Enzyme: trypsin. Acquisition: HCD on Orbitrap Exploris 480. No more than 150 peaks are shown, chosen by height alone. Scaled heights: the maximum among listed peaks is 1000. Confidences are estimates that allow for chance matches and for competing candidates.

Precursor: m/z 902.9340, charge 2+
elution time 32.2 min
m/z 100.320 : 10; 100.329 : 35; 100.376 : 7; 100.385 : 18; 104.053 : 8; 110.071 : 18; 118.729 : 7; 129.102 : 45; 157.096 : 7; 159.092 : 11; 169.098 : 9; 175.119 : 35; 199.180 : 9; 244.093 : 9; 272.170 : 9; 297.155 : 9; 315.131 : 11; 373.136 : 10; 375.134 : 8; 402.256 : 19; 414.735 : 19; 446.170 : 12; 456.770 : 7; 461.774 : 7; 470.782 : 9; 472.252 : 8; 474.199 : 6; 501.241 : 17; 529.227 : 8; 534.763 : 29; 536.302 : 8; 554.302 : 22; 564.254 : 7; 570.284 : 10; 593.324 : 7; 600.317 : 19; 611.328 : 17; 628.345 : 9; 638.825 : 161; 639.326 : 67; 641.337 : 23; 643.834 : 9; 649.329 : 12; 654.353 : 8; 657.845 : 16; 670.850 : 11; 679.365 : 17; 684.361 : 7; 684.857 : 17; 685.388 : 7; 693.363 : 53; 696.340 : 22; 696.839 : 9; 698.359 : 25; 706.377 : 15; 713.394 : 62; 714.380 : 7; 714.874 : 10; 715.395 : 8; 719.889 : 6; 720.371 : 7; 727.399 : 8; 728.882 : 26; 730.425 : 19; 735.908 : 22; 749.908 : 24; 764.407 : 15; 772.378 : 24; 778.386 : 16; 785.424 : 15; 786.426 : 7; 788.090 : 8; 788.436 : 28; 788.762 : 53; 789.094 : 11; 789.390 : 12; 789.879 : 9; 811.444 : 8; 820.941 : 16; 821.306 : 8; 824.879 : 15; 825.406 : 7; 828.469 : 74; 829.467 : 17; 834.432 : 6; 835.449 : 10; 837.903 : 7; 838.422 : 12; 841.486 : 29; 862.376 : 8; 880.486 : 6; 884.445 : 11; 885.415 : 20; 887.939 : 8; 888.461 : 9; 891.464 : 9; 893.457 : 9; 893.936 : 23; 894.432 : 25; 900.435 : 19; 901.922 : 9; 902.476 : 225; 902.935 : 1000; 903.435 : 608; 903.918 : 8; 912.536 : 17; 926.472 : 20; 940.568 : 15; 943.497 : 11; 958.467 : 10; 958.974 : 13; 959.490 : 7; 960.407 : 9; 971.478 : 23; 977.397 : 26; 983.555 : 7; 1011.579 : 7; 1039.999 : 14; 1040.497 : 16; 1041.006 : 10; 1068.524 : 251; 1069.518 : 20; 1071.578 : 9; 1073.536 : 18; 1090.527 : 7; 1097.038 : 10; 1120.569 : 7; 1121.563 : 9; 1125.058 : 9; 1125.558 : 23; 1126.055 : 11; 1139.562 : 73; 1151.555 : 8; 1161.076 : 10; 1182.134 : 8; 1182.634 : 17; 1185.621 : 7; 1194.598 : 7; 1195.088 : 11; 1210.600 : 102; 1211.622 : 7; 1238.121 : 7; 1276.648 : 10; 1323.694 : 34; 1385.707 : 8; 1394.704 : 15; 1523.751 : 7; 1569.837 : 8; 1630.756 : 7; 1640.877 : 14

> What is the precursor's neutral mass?
Taking the proton mass 1.00728 off the m/z and then multiplying by 2 gives 1803.853 Da.

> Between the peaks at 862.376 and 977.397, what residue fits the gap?
The separation is 115.021, consistent with aspartate (D) at residue mass 115.027.

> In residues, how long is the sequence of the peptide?
Peptide length = 16 residues.

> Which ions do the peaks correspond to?
  175.119 y1+ +R
  402.256 y3+ +AR
  628.345 y5+ +PE
  715.395 y6+ +S
  828.469 y7+ +I
  943.497 y8+ +D
  472.252 y8++
  1276.648 y10+ +WF
  638.825 y10++
  696.340 y11++ +D
  824.879 y14++ +AGE
  157.096 b2+ +GV
  529.227 b6+
  862.376 b8+ +WF
  977.397 b9+ +D
  1630.756 b15+
  611.328 y5-NH3+
  698.359 y6-NH3+
  811.444 y7-NH3+
  926.472 y8-NH3+
  1073.536 y9-NH3+
  129.102 a2+
  893.936 precursor-H2O++
  902.935 precursor++
  373.136 int(AGED)
  159.092 Imm-W
  639.326 y10++ isotope
  696.839 y11++ isotope
  829.467 y7+ isotope
  894.432 precursor-H2O++ isotope
  903.435 precursor++ isotope

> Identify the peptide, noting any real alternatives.
GVAGEDWFDISPEARR
Match probability: 0.99
Likely also present: AGRTDVLKVMNEAIAAPAQMSPNAPR [z=3] - y2+ 272.170, b5+ 501.241, y5+ 554.302, y6+ 641.337, b7+ 713.394, y7+ 772.378, b8+ 841.486, y8+ 900.435, y9+ 971.478, y10+ 1068.524, y11+ 1139.562, y12+ 1210.600, b15+ 1569.837, b16+ 1640.877